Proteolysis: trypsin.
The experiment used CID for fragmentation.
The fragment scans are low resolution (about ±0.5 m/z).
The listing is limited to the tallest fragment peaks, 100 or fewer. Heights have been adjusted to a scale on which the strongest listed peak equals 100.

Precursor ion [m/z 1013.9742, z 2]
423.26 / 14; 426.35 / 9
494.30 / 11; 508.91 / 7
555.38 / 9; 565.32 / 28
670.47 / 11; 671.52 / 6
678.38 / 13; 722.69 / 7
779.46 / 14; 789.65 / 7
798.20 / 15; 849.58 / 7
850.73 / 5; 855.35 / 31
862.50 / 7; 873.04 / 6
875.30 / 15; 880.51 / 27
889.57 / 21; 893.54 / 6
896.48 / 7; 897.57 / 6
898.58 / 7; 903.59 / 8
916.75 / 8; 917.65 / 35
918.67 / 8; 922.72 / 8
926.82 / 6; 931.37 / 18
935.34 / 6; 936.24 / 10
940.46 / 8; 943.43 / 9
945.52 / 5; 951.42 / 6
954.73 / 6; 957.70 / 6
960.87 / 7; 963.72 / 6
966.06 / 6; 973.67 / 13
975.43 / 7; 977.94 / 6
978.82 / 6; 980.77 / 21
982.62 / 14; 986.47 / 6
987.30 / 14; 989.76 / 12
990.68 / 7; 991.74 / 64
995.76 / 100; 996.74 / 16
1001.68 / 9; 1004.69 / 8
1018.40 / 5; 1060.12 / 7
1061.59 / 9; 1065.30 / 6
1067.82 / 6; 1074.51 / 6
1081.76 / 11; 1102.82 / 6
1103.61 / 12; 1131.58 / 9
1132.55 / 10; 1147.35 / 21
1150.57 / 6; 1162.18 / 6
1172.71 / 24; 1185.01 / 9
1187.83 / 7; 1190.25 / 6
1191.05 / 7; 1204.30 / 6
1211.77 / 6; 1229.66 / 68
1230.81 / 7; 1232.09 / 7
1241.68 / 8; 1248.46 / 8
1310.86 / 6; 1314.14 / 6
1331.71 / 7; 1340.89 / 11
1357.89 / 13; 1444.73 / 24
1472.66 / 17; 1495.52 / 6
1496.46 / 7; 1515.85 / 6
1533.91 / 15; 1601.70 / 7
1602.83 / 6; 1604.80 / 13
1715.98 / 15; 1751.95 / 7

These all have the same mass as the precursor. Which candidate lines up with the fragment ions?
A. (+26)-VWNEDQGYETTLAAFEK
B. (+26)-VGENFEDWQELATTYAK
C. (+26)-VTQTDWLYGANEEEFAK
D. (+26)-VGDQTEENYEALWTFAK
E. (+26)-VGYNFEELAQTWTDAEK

A, that is, (+26)-VWNEDQGYETTLAAFEK. Series b and y, matched ions: 24 for A, 8 for B, 3 for C, 5 for D and 6 for E.

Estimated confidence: strong, 90%
Peaks accounted for:
m/z 423.26: y3
m/z 426.35: b3
m/z 494.30: y4
m/z 555.38: b4
m/z 565.32: y5
m/z 670.47: y12-H2O^2 or b5
m/z 678.38: y6
m/z 779.46: y7
m/z 855.35: b7
m/z 862.50: y8-H2O
m/z 880.51: y8
m/z 951.42: y16^2
m/z 1018.40: b8
m/z 1172.71: y10
m/z 1229.66: y11
m/z 1230.81: y11 M+1
m/z 1248.46: b10
m/z 1331.71: b11-H2O
m/z 1444.73: b12-H2O
m/z 1472.66: y13
m/z 1515.85: b13-H2O
m/z 1601.70: y14
m/z 1602.83: y14 M+1
m/z 1604.80: b14
m/z 1751.95: b15